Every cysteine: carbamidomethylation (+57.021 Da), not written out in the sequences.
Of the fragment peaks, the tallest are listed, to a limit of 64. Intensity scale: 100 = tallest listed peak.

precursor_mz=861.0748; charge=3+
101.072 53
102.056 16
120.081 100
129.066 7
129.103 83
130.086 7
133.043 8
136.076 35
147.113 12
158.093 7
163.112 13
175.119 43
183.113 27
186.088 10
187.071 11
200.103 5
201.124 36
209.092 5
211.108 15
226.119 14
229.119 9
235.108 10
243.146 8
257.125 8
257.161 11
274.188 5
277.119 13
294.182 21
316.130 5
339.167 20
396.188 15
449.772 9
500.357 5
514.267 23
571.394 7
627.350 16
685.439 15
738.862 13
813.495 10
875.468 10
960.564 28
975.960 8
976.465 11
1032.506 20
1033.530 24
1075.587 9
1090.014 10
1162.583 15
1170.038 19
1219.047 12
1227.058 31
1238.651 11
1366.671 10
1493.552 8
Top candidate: KNCDLFEEVGEYDFQNALIVR with a sodium ion in place of a proton (+21.982 Da) (unlocalised)
How sure: probable
Protein: Albumin (ALB, P35747)
Position in protein: 413-433
Precursor neutral mass: 2580.203 Da
Peak assignments: 175.119 is y1 | 274.188 is y2 | 500.357 is y4 | 571.394 is y5 | 685.439 is y6 | 813.495 is y7 | 960.564 is y8 | 1075.587 is y9 | 1238.651 is y10 | 975.960 is y16++ | 1032.506 is y17++ | 1090.014 is y18++ | 1170.038 is y19++ | 1227.058 is y20++ | 243.146 is b2 | 158.093 is y1-NH3 | 257.161 is y2-NH3 | 226.119 is b2-NH3 | 186.088 is internal NA | 187.071 is internal GE | 201.124 is internal DL-CO | 229.119 is internal DL | 101.072 is imm Q | 102.056 is imm E | 120.081 is imm F | 133.043 is imm C(cam) | 136.076 is imm Y | 976.465 is y16++ 13C

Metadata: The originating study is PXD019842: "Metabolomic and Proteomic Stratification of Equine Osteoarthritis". The sample under study is from Equus caballus. Recorded for this sample: material: synovial fluid; extract: native (no depletion). Proteolytic enzyme: trypsin. Data acquired on Q Exactive.